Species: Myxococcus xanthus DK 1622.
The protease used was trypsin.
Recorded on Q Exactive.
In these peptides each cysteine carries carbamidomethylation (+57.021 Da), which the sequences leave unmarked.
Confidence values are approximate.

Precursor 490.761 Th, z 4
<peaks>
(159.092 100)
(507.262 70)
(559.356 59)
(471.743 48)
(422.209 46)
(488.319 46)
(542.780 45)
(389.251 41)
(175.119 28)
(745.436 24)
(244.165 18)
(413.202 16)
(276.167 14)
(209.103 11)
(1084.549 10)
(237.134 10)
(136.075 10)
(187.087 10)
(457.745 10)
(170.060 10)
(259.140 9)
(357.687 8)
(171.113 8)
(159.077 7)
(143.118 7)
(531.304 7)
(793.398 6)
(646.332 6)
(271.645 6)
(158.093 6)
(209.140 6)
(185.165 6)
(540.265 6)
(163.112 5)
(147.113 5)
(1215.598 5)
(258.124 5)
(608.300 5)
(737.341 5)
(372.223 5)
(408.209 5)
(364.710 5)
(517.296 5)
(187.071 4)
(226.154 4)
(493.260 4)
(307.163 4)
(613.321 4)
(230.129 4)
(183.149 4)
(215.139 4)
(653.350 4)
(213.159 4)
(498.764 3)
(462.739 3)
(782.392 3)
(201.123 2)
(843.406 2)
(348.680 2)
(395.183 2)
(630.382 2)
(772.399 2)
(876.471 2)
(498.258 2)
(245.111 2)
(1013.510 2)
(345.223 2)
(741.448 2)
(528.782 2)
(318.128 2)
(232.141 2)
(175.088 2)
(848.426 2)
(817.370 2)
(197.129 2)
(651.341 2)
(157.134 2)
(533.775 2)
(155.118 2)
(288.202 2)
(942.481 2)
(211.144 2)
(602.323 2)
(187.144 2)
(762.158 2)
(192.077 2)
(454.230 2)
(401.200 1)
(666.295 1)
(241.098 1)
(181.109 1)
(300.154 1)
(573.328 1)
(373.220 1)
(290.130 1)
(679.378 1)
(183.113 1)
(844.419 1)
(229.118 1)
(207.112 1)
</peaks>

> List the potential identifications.
HVAPHATEVAAMWAVLTR - very high

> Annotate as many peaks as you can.
int(VA-CO) 143.118 | y_1-NH3 158.093 | imm W 159.092 | int(VA) 171.113 | y_1 175.119 | int(HA-CO) 181.109 | int(VL-CO) 185.165 | int(LT-CO) 187.144 | int(LT-H2O) 197.129 | int(EV-CO) 201.123 | int(HA) 209.103 | a_2 209.140 | int(VL) 213.159 | int(LT) 215.139 | int(EV) 229.118 | int(WA-CO) 230.129 | b_2 237.134 | int(WA) 258.124 | y_2-NH3 259.140 | b_5^2 271.645 | y_2 276.167 | int(MW-CO) 290.130 | int(EVA) 300.154 | b_6^2 307.163 | int(MW) 318.128 | b_7-H2O^2 348.680 | b_7^2 357.687 | y_6-NH3^2 364.710 | y_3-NH3 372.223 | y_6^2 373.220 | y_3 389.251 | int(ATEV) 401.200 | b_8-H2O^2 413.202 | b_8^2 422.209 | b_9-H2O^2 462.739 | b_9^2 471.743 | y_4 488.319 | b_10-H2O^2 498.258 | b_10^2 507.262 | b_11-H2O^2 533.775 | b_11^2 542.780 | y_5 559.356 | b_12^2 608.300 | b_6 613.321 | y_6 745.436 | b_8 843.406 | y_7 876.471 | b_9 942.481 | b_10 1013.510 | b_11 1084.549 | b_12 1215.598

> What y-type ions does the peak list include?
y1, y2, y3, y4, y5, y6 and y7.